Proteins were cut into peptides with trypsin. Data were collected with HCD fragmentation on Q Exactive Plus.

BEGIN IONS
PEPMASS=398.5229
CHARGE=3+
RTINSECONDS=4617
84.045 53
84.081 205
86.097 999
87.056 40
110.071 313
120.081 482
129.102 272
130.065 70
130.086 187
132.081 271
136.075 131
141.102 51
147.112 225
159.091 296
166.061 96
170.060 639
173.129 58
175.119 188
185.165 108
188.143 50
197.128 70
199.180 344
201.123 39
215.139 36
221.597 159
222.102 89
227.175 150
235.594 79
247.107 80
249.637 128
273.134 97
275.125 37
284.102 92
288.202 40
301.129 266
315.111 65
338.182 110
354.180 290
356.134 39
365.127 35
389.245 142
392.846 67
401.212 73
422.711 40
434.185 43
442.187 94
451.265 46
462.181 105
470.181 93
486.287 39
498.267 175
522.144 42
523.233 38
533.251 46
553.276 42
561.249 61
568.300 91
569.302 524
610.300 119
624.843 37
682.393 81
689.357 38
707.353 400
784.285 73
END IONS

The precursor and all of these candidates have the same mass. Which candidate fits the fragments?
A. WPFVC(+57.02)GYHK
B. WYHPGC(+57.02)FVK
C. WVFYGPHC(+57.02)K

Answer: B

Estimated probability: 99%
Peak assignments:
* 147.112 = y1
* 197.128 = y3^2
* 553.276 = y4
* 610.300 = y5
* 707.353 = y6
* 354.180 = y6^2
* 422.711 = y7^2
* 129.102 = y1-18
* 130.086 = y1-17
* 392.846 = precursor-17^3
* 315.111 = int. PGC(+57.02)
* 365.127 = int. GC(+57.02)F
* 462.181 = int. PGC(+57.02)F
* 561.249 = int. PGC(+57.02)FV
* 84.081 = K-17 immonium
* 110.071 = H immonium
* 120.081 = F immonium
* 136.075 = Y immonium
* 159.091 = W immonium